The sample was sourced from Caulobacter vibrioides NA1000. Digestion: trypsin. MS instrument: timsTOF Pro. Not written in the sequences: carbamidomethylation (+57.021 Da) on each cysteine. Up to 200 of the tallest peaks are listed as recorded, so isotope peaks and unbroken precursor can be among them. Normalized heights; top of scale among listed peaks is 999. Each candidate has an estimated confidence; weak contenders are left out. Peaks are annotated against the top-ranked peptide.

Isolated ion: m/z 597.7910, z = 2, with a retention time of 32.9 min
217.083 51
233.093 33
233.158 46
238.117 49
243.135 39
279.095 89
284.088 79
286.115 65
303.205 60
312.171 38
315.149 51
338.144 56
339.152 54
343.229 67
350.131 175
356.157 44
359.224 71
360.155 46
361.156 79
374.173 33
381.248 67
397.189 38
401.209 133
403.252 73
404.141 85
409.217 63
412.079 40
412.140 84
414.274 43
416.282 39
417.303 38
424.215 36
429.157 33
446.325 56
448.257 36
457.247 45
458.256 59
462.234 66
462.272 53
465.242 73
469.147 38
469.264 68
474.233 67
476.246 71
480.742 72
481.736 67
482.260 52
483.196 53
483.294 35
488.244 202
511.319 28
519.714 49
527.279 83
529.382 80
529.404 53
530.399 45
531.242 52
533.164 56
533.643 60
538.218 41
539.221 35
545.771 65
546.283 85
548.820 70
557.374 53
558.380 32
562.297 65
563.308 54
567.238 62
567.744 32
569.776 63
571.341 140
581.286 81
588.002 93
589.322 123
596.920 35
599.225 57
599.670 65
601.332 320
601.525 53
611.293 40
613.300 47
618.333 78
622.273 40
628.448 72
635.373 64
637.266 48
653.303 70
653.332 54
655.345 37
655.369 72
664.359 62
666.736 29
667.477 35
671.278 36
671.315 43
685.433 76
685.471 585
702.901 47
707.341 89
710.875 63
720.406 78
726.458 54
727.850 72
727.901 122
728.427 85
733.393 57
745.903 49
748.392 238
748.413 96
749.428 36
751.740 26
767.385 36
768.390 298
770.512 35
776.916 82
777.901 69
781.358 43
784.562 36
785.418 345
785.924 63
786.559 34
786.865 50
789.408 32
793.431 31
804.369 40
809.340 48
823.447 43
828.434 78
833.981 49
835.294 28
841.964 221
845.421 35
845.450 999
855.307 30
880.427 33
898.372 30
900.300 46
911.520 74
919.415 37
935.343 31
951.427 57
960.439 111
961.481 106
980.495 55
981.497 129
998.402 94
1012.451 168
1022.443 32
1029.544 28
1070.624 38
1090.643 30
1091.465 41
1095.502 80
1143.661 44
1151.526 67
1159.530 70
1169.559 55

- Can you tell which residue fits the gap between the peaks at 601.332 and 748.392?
  It works out to 147.060, which fits phenylalanine (F) (residue mass 147.068).

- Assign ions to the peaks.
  [(401.21, "y3 +PER"), (488.24, "y4 +S"), (601.33, "y5 +L"), (748.39, "y6 +F"), (845.45, "y7 +P"), (480.74, "y8^2+ +D"), (350.13, "b3 +AYD"), (707.34, "b6 +PFL"), (828.43, "y7-NH3"), (360.16, "internal DPF")]

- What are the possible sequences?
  {"AYDPFLSPER": 0.99}

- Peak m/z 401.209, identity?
  The m/z 401.209 peak is y3, meaning the last 3 residues (PER), charge 1+.

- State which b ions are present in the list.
  b3 and b6.

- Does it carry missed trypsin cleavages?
  None present.

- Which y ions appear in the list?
  y3, y4, y5, y6, y7 and y8.